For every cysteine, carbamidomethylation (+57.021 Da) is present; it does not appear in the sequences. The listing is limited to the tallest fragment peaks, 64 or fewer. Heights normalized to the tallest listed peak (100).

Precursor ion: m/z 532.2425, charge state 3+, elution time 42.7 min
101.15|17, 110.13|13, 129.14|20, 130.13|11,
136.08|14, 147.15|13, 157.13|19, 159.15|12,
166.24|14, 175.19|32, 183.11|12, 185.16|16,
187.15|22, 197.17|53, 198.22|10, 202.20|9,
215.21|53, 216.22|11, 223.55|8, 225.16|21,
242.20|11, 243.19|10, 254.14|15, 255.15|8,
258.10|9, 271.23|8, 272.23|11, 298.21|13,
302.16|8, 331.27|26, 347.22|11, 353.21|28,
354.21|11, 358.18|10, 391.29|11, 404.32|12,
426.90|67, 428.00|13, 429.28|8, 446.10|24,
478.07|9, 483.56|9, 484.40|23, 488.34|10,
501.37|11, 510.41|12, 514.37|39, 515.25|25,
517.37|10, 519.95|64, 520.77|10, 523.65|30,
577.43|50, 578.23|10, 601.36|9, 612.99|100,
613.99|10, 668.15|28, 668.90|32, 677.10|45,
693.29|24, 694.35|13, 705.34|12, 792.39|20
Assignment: ELQADADAYGDDRR
Conf.: 99%
Mods: none | Elemental formula: C64H99N21O27 | Monoisotopic mass: 1593.7019 Da | Precursor error: +2.3 ppm | Backbone bonds with an ion: 8 of 13 | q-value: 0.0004 | Observed mass: 1593.706 Da | Order not fixed by the main ion series: E1-L2, A8-D12
Ion assignments:
101.15|17 <unknown>, 110.13|13 <unknown>, 129.14|20 <unknown>, 130.13|11 <unknown>,
136.08|14 <Imm-Y>, 147.15|13 <unknown>, 157.13|19 <unknown>, 159.15|12 <unknown>,
166.24|14 <unknown>, 175.19|32 <y1>, 183.11|12 <unknown>, 185.16|16 <unknown>,
187.15|22 <unknown>, 197.17|53 <unknown>, 198.22|10 <unknown>, 202.20|9 <unknown>,
215.21|53 <a2>, 216.22|11 <unknown>, 223.55|8 <unknown>, 225.16|21 <b2-H2O>,
242.20|11 <unknown>, 243.19|10 <unknown>, 254.14|15 <unknown>, 255.15|8 <unknown>,
258.10|9 <unknown>, 271.23|8 <unknown>, 272.23|11 <unknown>, 298.21|13 <unknown>,
302.16|8 <unknown>, 331.27|26 <y2>, 347.22|11 <unknown>, 353.21|28 <b3-H2O>,
354.21|11 <unknown>, 358.18|10 <unknown>, 391.29|11 <unknown>, 404.32|12 <unknown>,
426.90|67 <y7++>, 428.00|13 <unknown>, 429.28|8 <y3-NH3>, 446.10|24 <unknown>,
478.07|9 <unknown>, 483.56|9 <unknown>, 484.40|23 <y8++>, 488.34|10 <unknown>,
501.37|11 <unknown>, 510.41|12 <unknown>, 514.37|39 <unknown>, 515.25|25 <unknown>,
517.37|10 <unknown>, 519.95|64 <y9++>, 520.77|10 <unknown>, 523.65|30 <unknown>,
577.43|50 <y10++>, 578.23|10 <unknown>, 601.36|9 <unknown>, 612.99|100 <y11++>,
613.99|10 <unknown>, 668.15|28 <unknown>, 668.90|32 <unknown>, 677.10|45 <y12++>,
693.29|24 <unknown>, 694.35|13 <unknown>, 705.34|12 <unknown>, 792.39|20 <unknown>

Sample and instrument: The sample comes from Salmonella phage SPN3US. Sample conditions: material: cells; medium: M9CA medium with glucose. The peptides result from digestion with trypsin. Instrument | Orbitrap Fusion Lumos. Fragment m/z values are accurate only to about 0.5.